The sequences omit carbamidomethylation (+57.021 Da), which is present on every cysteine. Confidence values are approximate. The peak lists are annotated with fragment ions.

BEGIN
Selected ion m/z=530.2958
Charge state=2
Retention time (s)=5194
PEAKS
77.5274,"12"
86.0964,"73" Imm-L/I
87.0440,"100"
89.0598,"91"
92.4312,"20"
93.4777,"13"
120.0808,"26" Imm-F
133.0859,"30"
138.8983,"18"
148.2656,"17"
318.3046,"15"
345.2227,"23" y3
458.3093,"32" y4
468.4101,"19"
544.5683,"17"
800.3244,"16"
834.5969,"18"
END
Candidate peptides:
#1 (-17.03)-QFETLILGR (90%)
PTMs: cyclisation to pyroglutamate on the N-terminus
Matched intensity: 29%
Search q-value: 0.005
From protein: Glutamyl-tRNA reductase (hemA, A0AAE5NYP6)
Position in protein: 219-227
Neutral mass: 1058.577 Da
Order not shown by the fragments: Q1-L5, L7-R9

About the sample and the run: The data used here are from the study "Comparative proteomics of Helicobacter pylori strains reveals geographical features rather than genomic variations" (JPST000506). Conditions of this sample: organism: Helicobacter pylori. The enzyme used for digestion was trypsin.